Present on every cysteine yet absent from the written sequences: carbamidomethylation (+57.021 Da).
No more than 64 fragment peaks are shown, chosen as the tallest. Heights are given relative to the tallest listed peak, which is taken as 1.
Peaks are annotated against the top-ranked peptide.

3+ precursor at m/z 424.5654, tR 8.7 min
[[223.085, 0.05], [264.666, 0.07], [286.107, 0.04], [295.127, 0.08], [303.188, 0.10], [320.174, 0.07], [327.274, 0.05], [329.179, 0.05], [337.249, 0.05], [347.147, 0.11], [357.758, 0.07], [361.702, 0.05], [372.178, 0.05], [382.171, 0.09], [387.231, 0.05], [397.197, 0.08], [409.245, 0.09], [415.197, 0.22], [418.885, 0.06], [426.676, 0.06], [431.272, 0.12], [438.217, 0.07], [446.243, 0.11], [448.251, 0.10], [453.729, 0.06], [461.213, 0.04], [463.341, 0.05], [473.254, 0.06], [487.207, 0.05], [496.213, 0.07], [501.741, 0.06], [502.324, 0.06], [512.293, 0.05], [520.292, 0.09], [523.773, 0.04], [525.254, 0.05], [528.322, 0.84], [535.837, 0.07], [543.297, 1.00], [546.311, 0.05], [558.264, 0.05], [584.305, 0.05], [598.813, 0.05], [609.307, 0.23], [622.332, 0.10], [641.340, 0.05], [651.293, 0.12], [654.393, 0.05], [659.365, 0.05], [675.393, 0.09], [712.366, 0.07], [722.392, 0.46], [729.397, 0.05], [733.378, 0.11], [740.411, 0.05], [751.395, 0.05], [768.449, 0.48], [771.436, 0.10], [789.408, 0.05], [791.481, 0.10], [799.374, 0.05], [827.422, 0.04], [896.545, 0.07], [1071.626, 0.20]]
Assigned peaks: {"y_4": 446.243, "y_5": 543.297, "y_7": 768.449, "y_8": 896.545, "b_7": 729.397, "y_11-NH3^2": 584.305, "b_5-NH3": 487.207, "b_7-NH3": 712.366, "b_9-NH3^2": 453.729, "precursor-NH3^3": 418.885}
Call: SNSSKPKPPMAK - fairly high
Calculated monoisotopic mass: 1270.6704 Da
Mass error: +3.2 ppm
Matched intensity: 28%
Neutral mass: 1270.674 Da

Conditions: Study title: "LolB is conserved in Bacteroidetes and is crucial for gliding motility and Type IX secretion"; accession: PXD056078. The sample derives from Flavobacterium johnsoniae. The proteins had been digested by trypsin. The instrument was timsTOF Pro.